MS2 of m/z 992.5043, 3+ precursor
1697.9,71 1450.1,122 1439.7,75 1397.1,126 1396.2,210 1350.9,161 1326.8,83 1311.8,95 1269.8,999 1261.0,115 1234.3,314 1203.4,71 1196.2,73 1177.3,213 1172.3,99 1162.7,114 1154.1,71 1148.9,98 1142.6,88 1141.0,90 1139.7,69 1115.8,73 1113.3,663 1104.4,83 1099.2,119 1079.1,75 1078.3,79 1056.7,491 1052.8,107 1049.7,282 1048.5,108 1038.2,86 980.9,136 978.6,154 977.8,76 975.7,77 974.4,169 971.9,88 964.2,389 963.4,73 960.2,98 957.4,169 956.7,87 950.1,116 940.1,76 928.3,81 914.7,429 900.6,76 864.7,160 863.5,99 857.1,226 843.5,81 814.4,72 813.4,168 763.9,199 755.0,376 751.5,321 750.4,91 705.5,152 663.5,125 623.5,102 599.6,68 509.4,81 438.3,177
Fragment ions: 438.3 = y4, 509.4 = y5, 623.5 = y6, 751.5 = y7, 755.0 = b14-H2O^2+, 763.9 = b14^2+, 813.4 = b15^2+, 857.1 = b16^2+, 864.7 = y8, 914.7 = b17^2+, 964.2 = b18^2+, 978.6 = y9, 1049.7 = y10, 1056.7 = b20^2+, 1104.4 = b21-H2O^2+ or y22-NH3^2+, 1142.6 = b10, 1148.9 = y11, 1172.3 = y23-H2O^2+, 1177.3 = b22^2+, 1234.3 = b23^2+, 1261.0 = b24-H2O^2+, 1269.8 = b24^2+, 1326.8 = b12, 1350.9 = y13, 1396.2 = b27^2+
Peptide: FR[+10.0083]DSVHSGMDALTVVSDVANIQNAPGVR[+10.0083]
Confidence: 0.99
Close rivals: none
Formula: C113[13C]12H203N31[15N]8O42S
Cleavages seen: 14 of 27
Organism: Staphylococcus aureus
Precursor neutral mass: 2974.491 Da
Order taken from the database: F1-D10, A11-L12, T13-V14, P25-V27

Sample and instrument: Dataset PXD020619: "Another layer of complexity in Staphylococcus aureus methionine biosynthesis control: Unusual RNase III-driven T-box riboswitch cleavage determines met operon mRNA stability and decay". The specimen is from Staphylococcus aureus subsp. aureus str. Newman. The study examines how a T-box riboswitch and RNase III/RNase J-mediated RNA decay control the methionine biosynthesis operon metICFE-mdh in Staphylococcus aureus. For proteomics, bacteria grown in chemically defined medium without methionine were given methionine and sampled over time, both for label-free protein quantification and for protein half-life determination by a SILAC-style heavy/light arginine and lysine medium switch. For digestion, trypsin was used. Which fragmentation method? CID. Fragment masses are of low resolution, good to about 0.5 m/z.